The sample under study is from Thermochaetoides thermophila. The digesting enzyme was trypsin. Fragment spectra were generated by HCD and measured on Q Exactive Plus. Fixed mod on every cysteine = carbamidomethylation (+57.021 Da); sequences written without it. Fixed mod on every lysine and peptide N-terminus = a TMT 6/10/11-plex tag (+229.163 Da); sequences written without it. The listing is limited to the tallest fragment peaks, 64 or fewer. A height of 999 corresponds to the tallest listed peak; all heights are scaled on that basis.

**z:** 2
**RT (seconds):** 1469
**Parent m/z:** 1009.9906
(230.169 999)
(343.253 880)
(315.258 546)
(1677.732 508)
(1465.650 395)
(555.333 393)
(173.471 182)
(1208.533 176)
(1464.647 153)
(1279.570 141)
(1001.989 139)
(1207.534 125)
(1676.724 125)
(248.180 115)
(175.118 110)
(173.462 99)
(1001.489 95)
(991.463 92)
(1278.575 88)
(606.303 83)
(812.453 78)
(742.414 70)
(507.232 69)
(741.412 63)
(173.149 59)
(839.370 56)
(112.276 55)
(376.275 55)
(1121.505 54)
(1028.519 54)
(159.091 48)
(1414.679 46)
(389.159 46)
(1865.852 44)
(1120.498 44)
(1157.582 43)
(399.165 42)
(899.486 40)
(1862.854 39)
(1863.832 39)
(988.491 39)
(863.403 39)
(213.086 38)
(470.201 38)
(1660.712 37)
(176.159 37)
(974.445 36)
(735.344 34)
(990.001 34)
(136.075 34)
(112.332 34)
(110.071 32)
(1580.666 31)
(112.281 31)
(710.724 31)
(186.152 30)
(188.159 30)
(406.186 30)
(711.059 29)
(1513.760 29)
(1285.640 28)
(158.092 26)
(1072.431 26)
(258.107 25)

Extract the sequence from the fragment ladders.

Precursor: m/z 1009.9906; charge: 2+; neutral mass: 2017.967 Da.

In the y series, reading runs from the C-terminus and begins at water plus a proton (19.018):
y1 175.118: +156.100 = R
y3 406.186: +231.068 = a gap that could be A + C(+57.02)
y4 507.232: +101.046 = T
y5 606.303: +99.071 = V
y6 735.344: +129.041 = E
y7 863.403: +128.059 = Q
y8 991.463: +128.060 = Q
y9 1120.498: +129.035 = E
y10 1207.534: +87.036 = S
y11 1278.575: +71.041 = A
y12 1464.647: +186.072 = W
y14 1676.724: +212.077 = a gap that could be D + P
Whole peptide (MH+) minus the last y ion: 342.25 = L/I with the terminal +229.16

b ladder, read from the N-terminal end, beginning with a proton (1.007):
b1 343.253: +342.246 = L/I with the terminal +229.16
b3 555.333: +212.080 = a gap that could be D + P
b4 741.412: +186.079 = W
b5 812.453: +71.041 = A
b6 899.486: +87.033 = S
b7 1028.519: +129.033 = E

Together the steps give L{212.080}WASEQQEVT{231.068}R, with each open stretch written as its mass. Leu and Ile weigh the same, so both are written L.

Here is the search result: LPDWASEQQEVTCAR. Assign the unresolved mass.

The gap of 212.080 is PD, calculated 212.080.
The gap of 231.068 is C[Carbamidomethyl]A, calculated 231.068.
The whole peptide comes to 2017.973 Da, against 2017.967 measured.

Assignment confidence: 99%
Peak annotations: 158.092: y1-NH3, 159.091: W immonium, 175.118: y1, 213.086: PD internal, 230.169: cleaved tag, 258.107: EQ internal, 315.258: a1, 343.253: b1, 389.159: y3-NH3, 399.165: PDW internal, 406.186: y3, 470.201: PDWA internal, 507.232: y4, 555.333: b3, 606.303: y5, 735.344: y6, 741.412: b4, 812.453: b5, 863.403: y7, 899.486: b6, 974.445: y8-NH3, 991.463: y8, 1001.489: parent-NH3++, 1001.989: parent-NH3++ isotope, 1028.519: b7, 1120.498: y9, 1121.505: y9 isotope, 1207.534: y10, 1208.533: y10 isotope, 1278.575: y11, 1464.647: y12, 1676.724: y14